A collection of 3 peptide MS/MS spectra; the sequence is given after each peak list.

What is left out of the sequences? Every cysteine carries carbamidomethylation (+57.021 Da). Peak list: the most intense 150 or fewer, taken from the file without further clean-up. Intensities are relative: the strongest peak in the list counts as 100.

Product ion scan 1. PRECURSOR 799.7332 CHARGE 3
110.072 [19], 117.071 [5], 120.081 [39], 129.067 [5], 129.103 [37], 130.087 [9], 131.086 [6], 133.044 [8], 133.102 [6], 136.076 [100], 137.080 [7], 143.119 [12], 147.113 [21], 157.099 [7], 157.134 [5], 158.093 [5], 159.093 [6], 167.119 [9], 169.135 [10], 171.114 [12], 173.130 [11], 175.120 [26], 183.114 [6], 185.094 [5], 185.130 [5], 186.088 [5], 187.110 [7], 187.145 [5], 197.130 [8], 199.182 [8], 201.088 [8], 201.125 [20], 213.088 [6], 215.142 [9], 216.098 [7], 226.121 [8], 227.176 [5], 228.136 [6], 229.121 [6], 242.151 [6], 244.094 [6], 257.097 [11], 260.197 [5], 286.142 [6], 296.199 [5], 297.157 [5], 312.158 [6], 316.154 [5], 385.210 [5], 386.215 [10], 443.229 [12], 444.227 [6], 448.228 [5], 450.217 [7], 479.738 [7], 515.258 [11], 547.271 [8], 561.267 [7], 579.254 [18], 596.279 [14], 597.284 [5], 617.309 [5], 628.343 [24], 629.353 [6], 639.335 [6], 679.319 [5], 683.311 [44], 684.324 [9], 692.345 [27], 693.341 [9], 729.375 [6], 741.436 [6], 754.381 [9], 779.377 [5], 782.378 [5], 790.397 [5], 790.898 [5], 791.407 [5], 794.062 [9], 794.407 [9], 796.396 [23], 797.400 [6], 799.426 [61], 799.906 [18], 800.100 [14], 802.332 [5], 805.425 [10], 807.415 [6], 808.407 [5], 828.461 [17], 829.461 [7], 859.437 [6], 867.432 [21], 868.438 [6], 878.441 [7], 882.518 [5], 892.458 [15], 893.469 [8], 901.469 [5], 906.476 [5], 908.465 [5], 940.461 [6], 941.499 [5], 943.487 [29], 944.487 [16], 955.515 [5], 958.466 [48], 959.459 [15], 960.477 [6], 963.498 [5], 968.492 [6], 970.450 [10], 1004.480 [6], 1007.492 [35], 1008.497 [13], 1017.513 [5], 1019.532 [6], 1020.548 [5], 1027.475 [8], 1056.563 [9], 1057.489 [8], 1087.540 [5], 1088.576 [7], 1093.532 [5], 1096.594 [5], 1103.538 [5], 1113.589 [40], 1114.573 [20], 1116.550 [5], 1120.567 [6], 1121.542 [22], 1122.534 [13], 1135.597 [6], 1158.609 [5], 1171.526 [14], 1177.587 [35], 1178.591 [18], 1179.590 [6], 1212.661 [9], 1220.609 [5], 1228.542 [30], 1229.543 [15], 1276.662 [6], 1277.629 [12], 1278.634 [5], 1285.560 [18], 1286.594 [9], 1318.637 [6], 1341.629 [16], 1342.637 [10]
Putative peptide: NEKAPVDFGYVGIDSILEQM(+15.99)R
Certainty: very high
Modifications: oxidation on M20; Molecular formula: C105H165N27O35S; Theoretical neutral mass: 2396.1682 Da; Mass error: +4.0 ppm; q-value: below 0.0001; Protein: Septin-9 (SEPTIN9, Q9UHD8)
What each peak is:
120.081: Imm-F
136.076: Imm-Y
137.080: Imm-Y+i
158.093: y1-NH3
175.120: y1
216.098: a2
244.094: b2
286.142: internal GID
312.158: internal PVD
316.154: internal IDS
385.210: internal VGID
386.215: y3-CH4SO
443.229: b4
450.217: y3
479.738: b9²⁺
515.258: y4-CH4SO
561.267: b10²⁺
579.254: y4
628.343: y5-CH4SO
629.353: y5-CH4SO+i
639.335: b6
692.345: y5
754.381: b7
794.062: p-NH3³⁺
805.425: y6
828.461: y7-CH4SO
829.461: y7-CH4SO+i
892.458: y7
893.469: y7+i
901.469: b17-NH3²⁺
940.461: b9-H2O
943.487: y8-CH4SO
944.487: y8-CH4SO+i
958.466: b9
1004.480: y18-H2O²⁺
1007.492: y8
1008.497: y8+i
1093.532: a10
1103.538: b10-H2O
1113.589: y10-CH4SO
1120.567: y9
1121.542: b10
1177.587: y10
1178.591: y10+i
1179.590: y10+2i
1212.661: y11-CH4SO
1220.609: b11
1276.662: y11
1277.629: b12
1278.634: b12+i

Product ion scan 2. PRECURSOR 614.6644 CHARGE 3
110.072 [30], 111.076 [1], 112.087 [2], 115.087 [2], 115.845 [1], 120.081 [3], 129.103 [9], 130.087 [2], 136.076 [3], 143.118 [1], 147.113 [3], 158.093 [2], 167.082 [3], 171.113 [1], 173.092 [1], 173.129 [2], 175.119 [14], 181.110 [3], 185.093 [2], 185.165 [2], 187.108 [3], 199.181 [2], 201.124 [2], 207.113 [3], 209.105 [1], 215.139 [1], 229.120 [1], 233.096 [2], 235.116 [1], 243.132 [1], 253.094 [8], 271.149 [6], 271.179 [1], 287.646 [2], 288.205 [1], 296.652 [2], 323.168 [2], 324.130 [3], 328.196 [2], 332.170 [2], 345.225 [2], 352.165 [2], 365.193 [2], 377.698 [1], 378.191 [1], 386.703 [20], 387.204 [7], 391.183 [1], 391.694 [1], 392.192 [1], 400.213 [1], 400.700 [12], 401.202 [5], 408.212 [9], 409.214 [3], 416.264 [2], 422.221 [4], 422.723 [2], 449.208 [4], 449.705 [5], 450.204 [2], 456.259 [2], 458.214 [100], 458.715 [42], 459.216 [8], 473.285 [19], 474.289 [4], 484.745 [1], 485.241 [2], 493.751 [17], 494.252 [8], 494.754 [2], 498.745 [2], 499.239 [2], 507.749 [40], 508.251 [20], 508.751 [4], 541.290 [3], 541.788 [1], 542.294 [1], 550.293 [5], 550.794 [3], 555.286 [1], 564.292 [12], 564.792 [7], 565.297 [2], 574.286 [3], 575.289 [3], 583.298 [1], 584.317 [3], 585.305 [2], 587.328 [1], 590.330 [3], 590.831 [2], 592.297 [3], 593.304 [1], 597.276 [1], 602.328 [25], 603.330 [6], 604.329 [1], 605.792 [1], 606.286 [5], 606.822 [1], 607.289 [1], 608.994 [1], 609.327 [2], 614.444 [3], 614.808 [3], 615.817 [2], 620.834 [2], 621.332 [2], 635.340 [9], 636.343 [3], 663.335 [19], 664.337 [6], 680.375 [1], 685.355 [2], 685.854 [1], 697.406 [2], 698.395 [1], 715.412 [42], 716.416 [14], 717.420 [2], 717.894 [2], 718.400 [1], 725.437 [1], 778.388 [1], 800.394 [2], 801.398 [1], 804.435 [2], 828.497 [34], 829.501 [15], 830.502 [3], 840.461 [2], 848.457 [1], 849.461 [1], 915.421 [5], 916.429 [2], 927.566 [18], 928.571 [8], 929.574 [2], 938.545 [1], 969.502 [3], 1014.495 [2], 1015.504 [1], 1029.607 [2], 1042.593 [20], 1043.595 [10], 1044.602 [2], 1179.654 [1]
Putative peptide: GGRHPSAHDVILEGAGLR
Certainty: very high
Modifications: none; Molecular formula: C78H128N28O24; Theoretical neutral mass: 1840.9656 Da; Mass error: +3.1 ppm; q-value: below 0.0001; Protein: Laminin subunit gamma-2 (LAMC2, Q13753)
What each peak is:
110.072: Imm-H
111.076: Imm-H+i
112.087: Imm-R-NH3
143.118: internal GL-CO
158.093: y1-NH3
167.082: internal PS-H2O
171.113: internal GL
175.119: y1
181.110: internal AH-CO
185.093: internal PS
209.105: internal AH
253.094: internal HD
271.149: b3
271.179: y2-NH3
287.646: b6-H2O²⁺
288.205: y2
296.652: b6²⁺
323.168: b7-H2O²⁺
324.130: internal AHD
328.196: y3-NH3
332.170: b7²⁺
345.225: y3
352.165: internal HDV
391.183: b4-NH3
391.694: b8-H2O²⁺
392.192: b8-NH3²⁺
400.700: b8²⁺
401.202: b8²⁺+i
408.212: b4
409.214: b4+i
416.264: y4
449.208: b9-H2O²⁺
449.705: b9-NH3²⁺
450.204: b9-NH3²⁺+i
456.259: y5-NH3
458.214: b9²⁺
458.715: b9²⁺+i
459.216: b9²⁺+2i
473.285: y5
474.289: y5+i
498.745: b10-H2O²⁺
499.239: b10-NH3²⁺
507.749: b10²⁺
508.251: b10²⁺+i
508.751: b10²⁺+2i
555.286: b11-H2O²⁺
564.292: b11²⁺
564.792: b11²⁺+i
565.297: b11²⁺+2i
574.286: b6-H2O
584.317: y6-H2O
585.305: y6-NH3
590.330: y11²⁺
590.831: y11²⁺+i
592.297: b6
593.304: b6+i
602.328: y6
603.330: y6+i
604.329: y6+2i
607.289: internal PSAHDV
608.994: p-NH3³⁺
609.327: p-NH3³⁺+i
620.834: b12²⁺
621.332: b12²⁺+i
635.340: a7
636.343: a7+i
663.335: b7
664.337: b7+i
685.355: b13²⁺
685.854: b13²⁺+i
697.406: y7-H2O
715.412: y7
716.416: y7+i
717.420: y7+2i
717.894: y14²⁺
718.400: y14²⁺+i
800.394: b8
801.398: b8+i
828.497: y8
829.501: y8+i
830.502: y8+2i
915.421: b9
916.429: b9+i
927.566: y9
928.571: y9+i
929.574: y9+2i
1014.495: b10
1015.504: b10+i
1042.593: y10
1043.595: y10+i
1044.602: y10+2i
1179.654: y11

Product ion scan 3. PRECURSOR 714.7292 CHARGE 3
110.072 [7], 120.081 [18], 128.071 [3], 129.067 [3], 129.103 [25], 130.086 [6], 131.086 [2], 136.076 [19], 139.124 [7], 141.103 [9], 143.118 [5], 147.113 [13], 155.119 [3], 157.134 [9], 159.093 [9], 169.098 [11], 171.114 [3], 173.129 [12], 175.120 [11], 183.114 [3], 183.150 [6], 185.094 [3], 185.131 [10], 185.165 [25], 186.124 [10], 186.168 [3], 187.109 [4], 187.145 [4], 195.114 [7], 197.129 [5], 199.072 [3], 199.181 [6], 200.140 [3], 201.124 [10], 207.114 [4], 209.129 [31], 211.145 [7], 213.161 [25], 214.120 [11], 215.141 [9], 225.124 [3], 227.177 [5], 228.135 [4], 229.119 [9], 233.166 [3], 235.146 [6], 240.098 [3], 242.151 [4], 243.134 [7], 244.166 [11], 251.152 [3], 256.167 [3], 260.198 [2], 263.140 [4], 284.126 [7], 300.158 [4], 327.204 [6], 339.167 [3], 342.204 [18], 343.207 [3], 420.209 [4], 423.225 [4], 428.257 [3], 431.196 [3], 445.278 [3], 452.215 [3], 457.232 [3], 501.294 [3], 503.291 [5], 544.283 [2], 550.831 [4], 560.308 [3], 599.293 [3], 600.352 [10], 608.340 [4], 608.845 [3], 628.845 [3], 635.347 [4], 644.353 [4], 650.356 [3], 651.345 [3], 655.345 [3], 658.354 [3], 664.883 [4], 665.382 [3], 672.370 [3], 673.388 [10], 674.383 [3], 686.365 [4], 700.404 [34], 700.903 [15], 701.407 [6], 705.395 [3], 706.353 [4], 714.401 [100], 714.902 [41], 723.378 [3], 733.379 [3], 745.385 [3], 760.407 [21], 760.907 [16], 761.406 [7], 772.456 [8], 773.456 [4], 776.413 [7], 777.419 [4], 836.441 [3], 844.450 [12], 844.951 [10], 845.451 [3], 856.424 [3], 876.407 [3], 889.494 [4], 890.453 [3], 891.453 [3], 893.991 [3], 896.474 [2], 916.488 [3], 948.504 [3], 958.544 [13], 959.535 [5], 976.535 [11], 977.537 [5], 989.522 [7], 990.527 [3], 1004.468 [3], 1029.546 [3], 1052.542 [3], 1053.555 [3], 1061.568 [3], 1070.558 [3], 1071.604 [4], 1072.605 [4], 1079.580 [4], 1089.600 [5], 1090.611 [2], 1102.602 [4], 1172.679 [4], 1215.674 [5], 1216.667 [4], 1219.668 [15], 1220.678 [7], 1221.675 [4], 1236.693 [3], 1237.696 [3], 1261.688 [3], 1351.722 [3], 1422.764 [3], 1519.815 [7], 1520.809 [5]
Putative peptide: IVELPAPADFLSLSSETKPK
Certainty: very high
Modifications: none; Molecular formula: C98H160N22O31; Theoretical neutral mass: 2141.1620 Da; Mass error: +1.8 ppm; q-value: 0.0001; Protein: Enhancer of mRNA-decapping protein 4 (EDC4, Q6P2E9)
What each peak is:
120.081: Imm-F
129.103: y1-H2O
130.086: y1-NH3
147.113: y1
185.165: a2
186.168: a2+i
213.161: b2
244.166: y2
284.126: internal PAD
327.204: internal TKP
342.204: b3
343.207: b3+i
431.196: internal PADF
452.215: internal PAPAD
544.283: internal PADFL
760.407: y14²⁺
760.907: y14²⁺+i
761.406: y14²⁺+2i
776.413: y7
777.419: y7+i
844.450: y16²⁺
844.951: y16²⁺+i
845.451: y16²⁺+2i
889.494: y8
976.535: y9
977.537: y9+i
989.522: b19-H2O²⁺
1071.604: y10-H2O
1072.605: y10-H2O+i
1219.668: y11-NH3
1220.678: y11-NH3+i
1221.675: y11-NH3+2i
1236.693: y11
1237.696: y11+i
1351.722: y12
1422.764: y13
1519.815: y14
1520.809: y14+i

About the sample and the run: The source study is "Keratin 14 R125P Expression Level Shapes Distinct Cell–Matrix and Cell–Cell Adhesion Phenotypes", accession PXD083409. The sample originates from Homo sapiens. Experimental condition: material: integrin adhesion complexes from keratinocytes; time: 72 h culture; extract: DTBP-crosslinked integrin adhesion complex isolation, in-gel trypsin digestion. Digestion was done with trypsin. Data acquired on Q Exactive HF.